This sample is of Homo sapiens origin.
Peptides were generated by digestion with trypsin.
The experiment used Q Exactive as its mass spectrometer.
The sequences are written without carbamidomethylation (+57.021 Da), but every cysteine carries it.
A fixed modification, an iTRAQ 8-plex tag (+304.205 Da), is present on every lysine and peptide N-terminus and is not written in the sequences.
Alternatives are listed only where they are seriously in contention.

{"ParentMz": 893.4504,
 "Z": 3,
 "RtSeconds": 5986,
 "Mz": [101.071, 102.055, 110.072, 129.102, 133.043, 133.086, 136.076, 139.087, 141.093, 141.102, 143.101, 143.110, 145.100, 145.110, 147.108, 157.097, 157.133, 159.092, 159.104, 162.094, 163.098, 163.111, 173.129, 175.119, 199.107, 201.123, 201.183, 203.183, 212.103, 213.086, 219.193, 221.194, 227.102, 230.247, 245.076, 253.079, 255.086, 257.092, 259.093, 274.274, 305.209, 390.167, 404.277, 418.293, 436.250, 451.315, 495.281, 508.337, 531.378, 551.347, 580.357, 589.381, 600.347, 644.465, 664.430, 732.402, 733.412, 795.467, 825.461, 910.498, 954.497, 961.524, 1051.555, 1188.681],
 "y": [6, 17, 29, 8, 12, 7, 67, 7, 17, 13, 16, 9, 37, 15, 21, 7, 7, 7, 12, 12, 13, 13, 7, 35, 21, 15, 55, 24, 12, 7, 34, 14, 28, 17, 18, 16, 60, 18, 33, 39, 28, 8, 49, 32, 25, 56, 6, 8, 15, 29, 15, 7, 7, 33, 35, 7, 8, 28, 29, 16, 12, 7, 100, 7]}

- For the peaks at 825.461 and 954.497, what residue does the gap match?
  Subtraction gives 129.036, which matches the residue mass of glutamate (E) (129.043).

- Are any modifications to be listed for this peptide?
  No reportable modification.

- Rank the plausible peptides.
  VFIMDSCDELIPEYLNFIR - 0.99

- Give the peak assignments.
  175.119 -> y1 | 825.461 -> y6 | 954.497 -> y7 | 1051.555 -> y8 | 404.277 -> b1 | 551.347 -> b2 | 664.430 -> b3 | 795.467 -> b4 | 910.498 -> b5 | 390.167 -> internal PEY | 102.055 -> E immonium | 133.043 -> C(cam) immonium | 136.076 -> Y immonium

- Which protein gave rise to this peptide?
  Heat shock protein HSP 90-beta (HSP90AB1, P08238), residues 360 to 378.

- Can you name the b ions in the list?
  b1, b2, b3, b4 and b5.

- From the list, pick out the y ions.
  y1, y6, y7 and y8.